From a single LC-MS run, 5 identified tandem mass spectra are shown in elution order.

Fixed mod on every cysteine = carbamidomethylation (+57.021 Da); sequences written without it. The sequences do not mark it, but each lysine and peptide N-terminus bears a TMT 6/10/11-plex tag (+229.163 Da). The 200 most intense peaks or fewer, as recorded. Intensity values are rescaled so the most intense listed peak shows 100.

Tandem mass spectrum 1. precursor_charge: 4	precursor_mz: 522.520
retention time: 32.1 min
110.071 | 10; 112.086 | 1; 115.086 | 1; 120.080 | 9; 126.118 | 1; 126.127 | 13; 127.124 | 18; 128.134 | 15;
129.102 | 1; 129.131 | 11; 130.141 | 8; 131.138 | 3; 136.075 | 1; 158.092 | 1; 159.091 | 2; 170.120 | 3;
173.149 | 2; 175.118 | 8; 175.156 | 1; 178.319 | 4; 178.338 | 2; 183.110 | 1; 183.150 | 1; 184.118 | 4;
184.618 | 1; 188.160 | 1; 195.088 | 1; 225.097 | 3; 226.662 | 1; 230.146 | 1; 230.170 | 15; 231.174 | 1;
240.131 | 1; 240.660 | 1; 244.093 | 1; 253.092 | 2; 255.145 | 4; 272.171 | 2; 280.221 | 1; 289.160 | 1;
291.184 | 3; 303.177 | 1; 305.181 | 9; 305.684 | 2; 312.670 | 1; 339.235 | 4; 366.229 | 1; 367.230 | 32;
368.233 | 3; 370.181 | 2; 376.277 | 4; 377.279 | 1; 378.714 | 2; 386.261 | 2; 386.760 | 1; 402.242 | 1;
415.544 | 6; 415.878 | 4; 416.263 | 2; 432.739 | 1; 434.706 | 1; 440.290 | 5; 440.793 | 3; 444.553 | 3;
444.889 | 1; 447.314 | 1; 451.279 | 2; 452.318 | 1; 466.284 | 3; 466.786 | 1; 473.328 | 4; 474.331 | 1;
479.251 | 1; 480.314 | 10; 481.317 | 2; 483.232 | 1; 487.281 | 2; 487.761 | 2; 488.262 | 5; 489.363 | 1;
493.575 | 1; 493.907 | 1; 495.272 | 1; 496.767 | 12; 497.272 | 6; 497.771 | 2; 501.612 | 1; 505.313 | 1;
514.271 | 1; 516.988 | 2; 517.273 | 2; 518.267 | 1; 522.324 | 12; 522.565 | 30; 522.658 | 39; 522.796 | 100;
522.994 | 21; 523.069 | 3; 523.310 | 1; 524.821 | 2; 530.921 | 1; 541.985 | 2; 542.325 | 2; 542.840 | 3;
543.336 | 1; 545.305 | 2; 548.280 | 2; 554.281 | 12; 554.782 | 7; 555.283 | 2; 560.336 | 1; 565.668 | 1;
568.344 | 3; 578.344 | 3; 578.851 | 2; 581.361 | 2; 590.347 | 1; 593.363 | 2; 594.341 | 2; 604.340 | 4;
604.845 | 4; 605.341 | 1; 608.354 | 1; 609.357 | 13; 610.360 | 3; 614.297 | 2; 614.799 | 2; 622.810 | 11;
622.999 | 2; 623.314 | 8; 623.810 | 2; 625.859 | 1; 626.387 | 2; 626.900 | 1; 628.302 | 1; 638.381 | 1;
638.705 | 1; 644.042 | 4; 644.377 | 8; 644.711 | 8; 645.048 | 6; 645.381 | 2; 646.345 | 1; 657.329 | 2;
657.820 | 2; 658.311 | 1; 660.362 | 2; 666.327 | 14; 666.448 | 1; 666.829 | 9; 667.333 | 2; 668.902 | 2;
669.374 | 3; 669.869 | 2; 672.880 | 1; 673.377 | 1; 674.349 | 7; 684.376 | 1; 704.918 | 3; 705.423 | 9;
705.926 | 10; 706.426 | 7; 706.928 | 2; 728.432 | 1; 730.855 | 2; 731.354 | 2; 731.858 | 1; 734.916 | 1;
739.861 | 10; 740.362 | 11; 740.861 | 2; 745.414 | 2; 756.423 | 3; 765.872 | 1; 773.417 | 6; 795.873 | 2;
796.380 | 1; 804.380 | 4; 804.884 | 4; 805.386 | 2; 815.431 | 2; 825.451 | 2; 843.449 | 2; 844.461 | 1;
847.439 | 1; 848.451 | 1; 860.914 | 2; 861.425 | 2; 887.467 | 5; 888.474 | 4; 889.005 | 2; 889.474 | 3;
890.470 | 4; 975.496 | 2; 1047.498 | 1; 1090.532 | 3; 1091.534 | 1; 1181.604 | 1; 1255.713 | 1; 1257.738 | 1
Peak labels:
175.118	y1
303.177	y2
416.263	y3
545.305	y4
432.739	y6^2
496.767	y7^2
554.281	y8^2
622.810	y9^2
415.544	y9^3
666.327	y10^2
444.553	y10^3
739.861	y11^2
493.575	y11^3
804.380	y12^2
367.230	b1
184.118	b1^2
480.314	b2
240.660	b2^2
609.357	b3
305.181	b3^2
756.423	b4
378.714	b4^2
843.449	b5
548.280	b7^2
158.092	y1-NH3
684.376	y5-NH3
847.439	y6-NH3
975.496	y7-NH3
487.761	y7-H2O^2
1090.532	y8-NH3
614.297	y9-NH3^2
730.855	y11-H2O^2
731.354	y11-NH3^2
795.873	y12-NH3^2
825.451	b5-H2O
339.235	a1
452.318	a2
581.361	a3
728.432	a4
518.267	precursor-NH3^4
225.097	SH internal
244.093	DQ internal
253.092	HD internal
110.071	Imm-H
112.086	Imm-R-NH3
120.080	Imm-F
136.075	Imm-Y
230.170	cleaved tag
126.118	reporter ion
126.127	reporter ion
127.124	reporter ion
128.134	reporter ion
129.131	reporter ion
130.141	reporter ion
131.138	reporter ion
184.618	b1^2+i
231.174	cleaved tag+i
305.684	b3^2+i
368.233	b1+i
415.878	y9^3+i
444.889	y10^3+i
481.317	b2+i
493.907	y11^3+i
497.272	y7^2+i
497.771	y7^2+2i
554.782	y8^2+i
555.283	y8^2+2i
610.360	b3+i
614.799	y9-NH3^2+i
623.314	y9^2+i
623.810	y9^2+2i
666.829	y10^2+i
667.333	y10^2+2i
731.858	y11-NH3^2+i
740.362	y11^2+i
740.861	y11^2+2i
796.380	y12-NH3^2+i
804.884	y12^2+i
805.386	y12^2+2i
1091.534	y8-NH3+i
Hits: {"HLEFSHDQYRELQR": "secure, 99%"}
Cleavages seen: 12 of 13
Taxon: Homo sapiens

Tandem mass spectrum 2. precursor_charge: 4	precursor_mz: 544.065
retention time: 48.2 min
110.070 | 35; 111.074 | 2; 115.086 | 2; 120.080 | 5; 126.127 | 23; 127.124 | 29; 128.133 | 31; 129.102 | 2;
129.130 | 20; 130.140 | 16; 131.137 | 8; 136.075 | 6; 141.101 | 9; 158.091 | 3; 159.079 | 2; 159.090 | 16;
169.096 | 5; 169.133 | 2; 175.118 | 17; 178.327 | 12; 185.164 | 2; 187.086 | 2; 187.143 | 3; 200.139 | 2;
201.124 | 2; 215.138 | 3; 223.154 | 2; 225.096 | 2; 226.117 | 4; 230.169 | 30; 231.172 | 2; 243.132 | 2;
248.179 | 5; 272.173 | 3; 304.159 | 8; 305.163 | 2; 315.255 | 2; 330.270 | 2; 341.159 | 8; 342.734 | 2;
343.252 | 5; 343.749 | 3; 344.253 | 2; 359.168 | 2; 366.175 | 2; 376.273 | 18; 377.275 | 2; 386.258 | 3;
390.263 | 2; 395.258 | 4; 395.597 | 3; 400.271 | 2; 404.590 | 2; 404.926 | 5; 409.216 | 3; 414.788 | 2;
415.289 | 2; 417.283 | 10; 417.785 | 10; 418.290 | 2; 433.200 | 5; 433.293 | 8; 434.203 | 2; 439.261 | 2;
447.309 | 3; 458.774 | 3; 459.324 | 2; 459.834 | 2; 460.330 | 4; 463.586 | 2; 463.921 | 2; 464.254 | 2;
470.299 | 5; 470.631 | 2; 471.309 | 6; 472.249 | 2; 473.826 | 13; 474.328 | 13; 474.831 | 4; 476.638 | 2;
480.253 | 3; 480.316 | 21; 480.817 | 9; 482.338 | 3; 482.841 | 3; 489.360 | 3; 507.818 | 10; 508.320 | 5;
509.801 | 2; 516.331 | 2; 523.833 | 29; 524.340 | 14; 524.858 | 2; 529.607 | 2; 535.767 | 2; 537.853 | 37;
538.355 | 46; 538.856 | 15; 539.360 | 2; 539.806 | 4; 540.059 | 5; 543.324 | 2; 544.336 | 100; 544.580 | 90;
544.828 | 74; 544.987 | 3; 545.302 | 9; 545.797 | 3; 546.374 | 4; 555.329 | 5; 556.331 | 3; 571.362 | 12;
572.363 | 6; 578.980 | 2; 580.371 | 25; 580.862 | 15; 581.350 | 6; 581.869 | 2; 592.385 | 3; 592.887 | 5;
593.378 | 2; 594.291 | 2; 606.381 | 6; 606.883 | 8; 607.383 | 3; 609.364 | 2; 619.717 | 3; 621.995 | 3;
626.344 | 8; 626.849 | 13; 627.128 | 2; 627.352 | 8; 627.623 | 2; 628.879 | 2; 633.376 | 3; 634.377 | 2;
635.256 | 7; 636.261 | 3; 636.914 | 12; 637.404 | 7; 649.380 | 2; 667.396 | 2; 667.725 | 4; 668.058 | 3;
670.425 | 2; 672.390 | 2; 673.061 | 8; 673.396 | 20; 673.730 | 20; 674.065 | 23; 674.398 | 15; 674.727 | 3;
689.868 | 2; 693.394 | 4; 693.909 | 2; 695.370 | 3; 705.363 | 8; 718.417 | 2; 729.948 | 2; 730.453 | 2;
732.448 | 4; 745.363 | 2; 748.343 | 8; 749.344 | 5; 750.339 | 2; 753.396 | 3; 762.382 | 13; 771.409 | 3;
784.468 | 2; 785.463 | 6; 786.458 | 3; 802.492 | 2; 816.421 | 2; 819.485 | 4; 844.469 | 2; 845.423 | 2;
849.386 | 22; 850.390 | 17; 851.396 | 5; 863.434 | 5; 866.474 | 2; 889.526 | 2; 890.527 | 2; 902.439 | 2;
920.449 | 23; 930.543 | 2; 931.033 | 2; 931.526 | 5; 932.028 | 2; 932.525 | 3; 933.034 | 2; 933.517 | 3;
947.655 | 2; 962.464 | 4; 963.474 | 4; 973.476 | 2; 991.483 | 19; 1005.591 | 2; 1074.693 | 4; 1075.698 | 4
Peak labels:
175.118	y1
304.159	y2
433.200	y3
635.256	y5
748.343	y6
849.386	y7
962.464	y8
529.607	y13^3
343.749	b2^2
417.283	b3^2
473.826	b4^2
1074.693	b5
537.853	b5^2
606.381	b6^2
404.590	b6^3
158.091	y1-NH3
539.806	precursor-NH3^4
480.253	QHIT internal
110.070	Imm-H
120.080	Imm-F
230.169	cleaved tag
126.127	reporter ion
127.124	reporter ion
128.133	reporter ion
129.130	reporter ion
130.140	reporter ion
131.137	reporter ion
111.074	Imm-H+i
231.172	cleaved tag+i
305.163	y2+i
344.253	b2^2+i
417.785	b3^2+i
418.290	b3^2+2i
434.203	y3+i
474.328	b4^2+i
474.831	b4^2+2i
538.355	b5^2+i
538.856	b5^2+2i
539.360	b5^2+3i
540.059	precursor-NH3^4+i
606.883	b6^2+i
607.383	b6^2+2i
636.261	y5+i
749.344	y6+i
850.390	y7+i
851.396	y7+2i
963.474	y8+i
1075.698	b5+i
Hits: {"KVFIQHITLSDEER": "secure, 99%"}
Cleavages seen: 12 of 13
Taxon: Homo sapiens

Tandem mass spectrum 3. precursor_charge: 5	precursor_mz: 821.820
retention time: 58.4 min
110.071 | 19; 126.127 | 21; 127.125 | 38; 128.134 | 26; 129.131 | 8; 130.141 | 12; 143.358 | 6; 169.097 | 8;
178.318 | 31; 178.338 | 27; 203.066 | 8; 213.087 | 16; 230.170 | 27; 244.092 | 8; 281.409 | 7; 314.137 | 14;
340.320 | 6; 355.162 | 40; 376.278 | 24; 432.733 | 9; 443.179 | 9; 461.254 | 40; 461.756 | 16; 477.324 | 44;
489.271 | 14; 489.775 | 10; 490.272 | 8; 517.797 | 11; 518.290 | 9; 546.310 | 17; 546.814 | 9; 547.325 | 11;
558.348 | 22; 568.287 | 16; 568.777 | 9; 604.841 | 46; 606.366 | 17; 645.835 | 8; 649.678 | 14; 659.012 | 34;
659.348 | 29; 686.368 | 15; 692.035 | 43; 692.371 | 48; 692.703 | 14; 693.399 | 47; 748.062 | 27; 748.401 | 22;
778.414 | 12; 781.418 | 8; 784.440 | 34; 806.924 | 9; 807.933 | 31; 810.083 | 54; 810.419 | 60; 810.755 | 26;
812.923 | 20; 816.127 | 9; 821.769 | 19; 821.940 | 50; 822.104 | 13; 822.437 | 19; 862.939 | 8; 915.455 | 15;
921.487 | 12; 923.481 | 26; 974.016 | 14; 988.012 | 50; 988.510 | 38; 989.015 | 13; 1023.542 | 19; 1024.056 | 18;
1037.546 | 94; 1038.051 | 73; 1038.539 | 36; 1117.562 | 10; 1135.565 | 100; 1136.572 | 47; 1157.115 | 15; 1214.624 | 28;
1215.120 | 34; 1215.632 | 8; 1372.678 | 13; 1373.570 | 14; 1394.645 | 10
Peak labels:
376.278	y1
477.324	y2
606.366	y3
693.399	y4
923.481	y6
1135.565	y8
568.287	y8^2
558.348	b3
784.440	b5
921.487	b6
461.254	b6^2
517.797	b7^2
546.310	b8^2
988.012	b16^2
659.012	b16^3
1037.546	b17^2
692.035	b17^3
748.062	b19^3
1157.115	b20^2
1214.624	b21^2
810.083	b21^3
1117.562	y8-H2O
169.097	PA internal
203.066	SD internal
213.087	PD internal
244.092	DQ internal
314.137	PDT internal
355.162	PAAD internal
443.179	PDTE internal
110.071	Imm-H
230.170	cleaved tag
126.127	reporter ion
127.125	reporter ion
128.134	reporter ion
129.131	reporter ion
130.141	reporter ion
461.756	b6^2+i
546.814	b8^2+i
659.348	b16^3+i
692.371	b17^3+i
692.703	b17^3+2i
748.401	b19^3+i
810.419	b21^3+i
810.755	b21^3+2i
988.510	b16^2+i
989.015	b16^2+2i
1038.051	b17^2+i
1136.572	y8+i
1215.120	b21^2+i
1215.632	b21^2+2i
Hits: {"TLNPEHLGQGGVQREEVPAADLSDQVPDTESETK": "probable, 90%"}
Cleavages seen: 16 of 33
Taxon: Bos taurus

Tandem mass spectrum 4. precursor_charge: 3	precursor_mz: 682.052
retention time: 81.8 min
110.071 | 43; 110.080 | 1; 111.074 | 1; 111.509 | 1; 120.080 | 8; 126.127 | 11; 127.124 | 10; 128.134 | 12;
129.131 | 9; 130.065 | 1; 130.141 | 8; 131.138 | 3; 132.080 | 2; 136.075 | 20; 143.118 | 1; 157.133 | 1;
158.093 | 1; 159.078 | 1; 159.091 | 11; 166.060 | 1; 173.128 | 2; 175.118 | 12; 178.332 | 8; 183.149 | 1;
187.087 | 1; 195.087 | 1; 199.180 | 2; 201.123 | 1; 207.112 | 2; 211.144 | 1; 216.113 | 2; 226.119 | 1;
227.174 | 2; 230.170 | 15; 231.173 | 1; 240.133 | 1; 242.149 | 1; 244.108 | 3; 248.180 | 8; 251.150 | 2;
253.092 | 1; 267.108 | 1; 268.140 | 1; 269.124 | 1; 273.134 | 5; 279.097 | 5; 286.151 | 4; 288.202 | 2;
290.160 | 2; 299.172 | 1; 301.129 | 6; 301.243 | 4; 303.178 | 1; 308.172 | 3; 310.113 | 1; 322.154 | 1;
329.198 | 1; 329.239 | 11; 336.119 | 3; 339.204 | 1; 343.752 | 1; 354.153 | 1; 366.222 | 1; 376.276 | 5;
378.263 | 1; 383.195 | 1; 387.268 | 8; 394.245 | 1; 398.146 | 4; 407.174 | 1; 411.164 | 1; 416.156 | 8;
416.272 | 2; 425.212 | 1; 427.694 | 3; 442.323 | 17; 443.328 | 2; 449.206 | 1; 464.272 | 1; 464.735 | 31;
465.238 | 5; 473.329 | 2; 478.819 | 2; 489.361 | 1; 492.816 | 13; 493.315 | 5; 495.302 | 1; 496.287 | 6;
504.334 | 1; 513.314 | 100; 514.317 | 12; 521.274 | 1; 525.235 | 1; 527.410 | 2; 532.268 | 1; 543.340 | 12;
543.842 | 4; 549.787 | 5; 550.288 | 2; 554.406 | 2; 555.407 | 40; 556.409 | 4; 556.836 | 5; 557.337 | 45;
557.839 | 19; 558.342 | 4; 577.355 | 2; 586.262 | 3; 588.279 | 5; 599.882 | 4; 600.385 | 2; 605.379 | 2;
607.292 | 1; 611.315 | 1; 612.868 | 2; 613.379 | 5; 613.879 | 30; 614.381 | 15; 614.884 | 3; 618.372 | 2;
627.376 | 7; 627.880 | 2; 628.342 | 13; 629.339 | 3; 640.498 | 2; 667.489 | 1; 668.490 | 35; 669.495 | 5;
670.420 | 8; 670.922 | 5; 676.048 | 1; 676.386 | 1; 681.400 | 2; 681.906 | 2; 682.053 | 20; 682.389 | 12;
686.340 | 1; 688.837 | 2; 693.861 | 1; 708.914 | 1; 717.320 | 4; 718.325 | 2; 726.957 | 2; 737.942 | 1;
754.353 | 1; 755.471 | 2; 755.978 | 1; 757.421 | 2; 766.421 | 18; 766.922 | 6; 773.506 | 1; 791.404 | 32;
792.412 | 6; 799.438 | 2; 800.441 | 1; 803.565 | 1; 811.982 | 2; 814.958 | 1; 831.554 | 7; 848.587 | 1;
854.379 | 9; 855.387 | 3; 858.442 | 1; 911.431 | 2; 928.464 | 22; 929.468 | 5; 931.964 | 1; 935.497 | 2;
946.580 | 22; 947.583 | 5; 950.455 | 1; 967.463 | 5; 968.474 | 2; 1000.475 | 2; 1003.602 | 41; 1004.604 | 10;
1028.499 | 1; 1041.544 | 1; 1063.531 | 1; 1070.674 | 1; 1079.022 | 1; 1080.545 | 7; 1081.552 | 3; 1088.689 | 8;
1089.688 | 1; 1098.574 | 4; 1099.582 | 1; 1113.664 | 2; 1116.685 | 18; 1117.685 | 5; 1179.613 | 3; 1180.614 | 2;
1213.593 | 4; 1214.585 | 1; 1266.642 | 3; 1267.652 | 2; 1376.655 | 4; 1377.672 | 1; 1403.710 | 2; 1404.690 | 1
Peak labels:
175.118	y1
303.178	y2
513.314	y4
628.342	y5
791.404	y6
928.464	y7
464.735	y7^2
1041.544	y8
521.274	y8^2
1098.574	y9
549.787	y9^2
1213.593	y10
1376.655	y11
688.837	y11^2
329.239	b1
442.323	b2
555.407	b3
668.490	b4
831.554	b5
946.580	b6
1003.602	b7
1116.685	b8
627.376	b9^2
708.914	b10^2
766.421	b11^2
158.093	y1-NH3
286.151	y2-NH3
495.302	y4-H2O
496.287	y4-NH3
611.315	y5-NH3
911.431	y7-NH3
618.372	b9-H2O^2
757.421	b11-H2O^2
301.243	a1
527.410	a3
640.498	a4
803.565	a5
1088.689	a8
676.048	precursor-H2O^3
682.053	precursor^3
183.149	PL-CO internal
199.180	LL-CO internal
211.144	PL internal
227.174	LL internal
242.149	LQ internal
251.150	IH internal
273.134	HY-CO internal
279.097	YD internal
301.129	HY internal
308.172	GIH internal
336.119	YDG internal
339.204	PLQ internal
416.156	HYD internal
449.206	IYDG internal
110.071	Imm-H
136.075	Imm-Y
230.170	cleaved tag
126.127	reporter ion
127.124	reporter ion
128.134	reporter ion
129.131	reporter ion
130.141	reporter ion
131.138	reporter ion
111.074	Imm-H+i
231.173	cleaved tag+i
443.328	b2+i
465.238	y7^2+i
514.317	y4+i
550.288	y9^2+i
556.409	b3+i
627.880	b9^2+i
629.339	y5+i
669.495	b4+i
676.386	precursor-H2O^3+i
682.389	precursor^3+i
766.922	b11^2+i
792.412	y6+i
929.468	y7+i
947.583	b6+i
1004.604	b7+i
1089.688	a8+i
1099.582	y9+i
1117.685	b8+i
Hits: {"VLLIYDGIHYDPLQR": "secure, 99%"}
Cleavages seen: 13 of 14
Taxon: Homo sapiens
Another precursor seems to contribute: KVSPNELILGWYATGHDITEHSVLIHEYYSR, 6+, precursor 681.86. Ions: y3 425.212, y4 588.279, y5 717.320, y6 854.379, y7 967.463, y8 1080.545, b6 1113.664, y9 1179.613, y10 1266.642, y11 1403.710

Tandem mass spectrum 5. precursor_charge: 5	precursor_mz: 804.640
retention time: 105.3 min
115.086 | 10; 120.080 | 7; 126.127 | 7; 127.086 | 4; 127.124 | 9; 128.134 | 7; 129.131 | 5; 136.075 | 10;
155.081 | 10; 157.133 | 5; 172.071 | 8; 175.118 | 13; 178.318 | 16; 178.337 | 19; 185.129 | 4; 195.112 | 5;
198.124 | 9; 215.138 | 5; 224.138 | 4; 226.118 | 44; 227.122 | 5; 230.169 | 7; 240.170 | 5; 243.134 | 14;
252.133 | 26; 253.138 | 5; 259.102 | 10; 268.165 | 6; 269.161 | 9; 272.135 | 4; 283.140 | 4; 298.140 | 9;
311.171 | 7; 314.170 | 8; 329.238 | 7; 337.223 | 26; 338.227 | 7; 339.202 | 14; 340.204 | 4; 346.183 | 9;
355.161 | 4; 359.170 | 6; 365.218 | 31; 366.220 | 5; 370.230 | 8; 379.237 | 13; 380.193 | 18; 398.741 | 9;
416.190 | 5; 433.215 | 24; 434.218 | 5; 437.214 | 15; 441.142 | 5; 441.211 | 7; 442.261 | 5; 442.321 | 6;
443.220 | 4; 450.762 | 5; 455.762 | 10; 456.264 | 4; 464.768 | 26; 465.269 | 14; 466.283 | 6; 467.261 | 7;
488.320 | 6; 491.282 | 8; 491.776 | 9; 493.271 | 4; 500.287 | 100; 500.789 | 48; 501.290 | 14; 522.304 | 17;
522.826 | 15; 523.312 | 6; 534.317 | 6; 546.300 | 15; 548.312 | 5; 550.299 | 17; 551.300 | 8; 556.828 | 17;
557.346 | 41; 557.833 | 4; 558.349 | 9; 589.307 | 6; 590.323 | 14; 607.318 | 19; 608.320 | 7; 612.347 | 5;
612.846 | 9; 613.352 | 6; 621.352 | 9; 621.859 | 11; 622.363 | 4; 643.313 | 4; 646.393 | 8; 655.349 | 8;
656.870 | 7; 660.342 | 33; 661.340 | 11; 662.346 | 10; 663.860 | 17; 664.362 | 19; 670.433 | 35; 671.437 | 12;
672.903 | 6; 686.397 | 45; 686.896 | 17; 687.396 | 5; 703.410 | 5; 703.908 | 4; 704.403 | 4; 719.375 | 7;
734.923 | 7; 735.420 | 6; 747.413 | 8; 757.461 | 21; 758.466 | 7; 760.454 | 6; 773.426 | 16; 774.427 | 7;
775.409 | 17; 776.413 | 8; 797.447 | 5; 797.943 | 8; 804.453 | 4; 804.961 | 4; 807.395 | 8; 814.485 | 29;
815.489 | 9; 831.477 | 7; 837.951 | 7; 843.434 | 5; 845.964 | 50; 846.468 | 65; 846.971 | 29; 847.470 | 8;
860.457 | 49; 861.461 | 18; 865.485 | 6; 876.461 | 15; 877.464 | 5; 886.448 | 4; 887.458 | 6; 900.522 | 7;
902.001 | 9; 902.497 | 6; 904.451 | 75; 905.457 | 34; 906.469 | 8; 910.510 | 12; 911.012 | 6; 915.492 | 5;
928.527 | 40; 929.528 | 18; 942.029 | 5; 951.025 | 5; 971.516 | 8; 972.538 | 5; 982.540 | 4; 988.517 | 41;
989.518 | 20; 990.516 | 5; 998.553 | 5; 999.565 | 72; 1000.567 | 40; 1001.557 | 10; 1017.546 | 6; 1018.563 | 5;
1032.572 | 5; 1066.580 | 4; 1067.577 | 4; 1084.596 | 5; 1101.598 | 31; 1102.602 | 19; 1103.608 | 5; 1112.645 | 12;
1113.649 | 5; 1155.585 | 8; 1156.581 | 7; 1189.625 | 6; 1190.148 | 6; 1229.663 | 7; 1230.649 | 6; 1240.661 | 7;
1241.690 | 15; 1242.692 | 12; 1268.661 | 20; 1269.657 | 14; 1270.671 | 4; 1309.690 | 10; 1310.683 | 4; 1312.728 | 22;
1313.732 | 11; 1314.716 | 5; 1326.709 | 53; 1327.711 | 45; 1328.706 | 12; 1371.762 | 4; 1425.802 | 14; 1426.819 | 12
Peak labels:
175.118	y1
346.183	y3
433.215	y4
546.300	y5
660.342	y6
773.426	y7
860.457	y8
988.517	y9
1101.598	y10
1229.663	y11
1326.709	y12
663.860	y12^2
845.964	y16^2
329.238	b1
442.321	b2
557.346	b3
670.433	b4
757.461	b5
814.485	b6
928.527	b7
999.565	b8
1112.645	b9
1241.690	b10
1312.728	b11
1425.802	b12
272.135	y2-NH3
416.190	y4-NH3
643.313	y6-NH3
843.434	y8-NH3
1309.690	y12-NH3
655.349	y12-NH3^2
910.510	b7-H2O
982.540	b8-NH3
226.118	GPA internal
252.133	PPG internal
259.102	SGN internal
268.165	LGP internal
283.140	PGQ internal
298.140	PAE internal
314.170	ALE internal
339.202	LPQ internal
355.161	GPAE internal
365.218	LPPG internal
380.193	PPGQ internal
437.214	PPGQG internal
442.261	LQSL internal
443.220	QSLN internal
467.261	PQLQ internal
550.299	PPGQGL internal
230.169	cleaved tag
126.127	reporter ion
127.124	reporter ion
128.134	reporter ion
129.131	reporter ion
227.122	GPA internal+i
253.138	PPG internal+i
340.204	LPQ internal+i
366.220	LPPG internal+i
434.218	y4+i
551.300	PPGQGL internal+i
558.349	b3+i
661.340	y6+i
662.346	y6+2i
664.362	y12^2+i
671.437	b4+i
758.466	b5+i
774.427	y7+i
815.489	b6+i
846.468	y16^2+i
846.971	y16^2+2i
847.470	y16^2+3i
861.461	y8+i
929.528	b7+i
989.518	y9+i
990.516	y9+2i
1000.567	b8+i
1102.602	y10+i
1103.608	y10+2i
1113.649	b9+i
1242.692	b10+i
1310.683	y12-NH3+i
1313.732	b11+i
1327.711	y12+i
1328.706	y12+2i
Hits: {"VLDLSGNALEALPPGQGLGPAEPPGLPQLQSLNLSGNR": "secure, 99%"}
Cleavages seen: 24 of 37
Taxon: Homo sapiens

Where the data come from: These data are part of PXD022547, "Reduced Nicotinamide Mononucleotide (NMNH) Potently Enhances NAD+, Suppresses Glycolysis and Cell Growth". Taxon: Homo sapiens. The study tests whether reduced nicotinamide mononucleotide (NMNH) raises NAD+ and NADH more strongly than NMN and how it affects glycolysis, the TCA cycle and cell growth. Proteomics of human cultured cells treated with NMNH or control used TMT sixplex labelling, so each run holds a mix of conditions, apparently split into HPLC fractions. The sample: material: cultured cells. The protein sample was treated with trypsin for digestion. MS instrument: Orbitrap Fusion Lumos | fragmentation: HCD.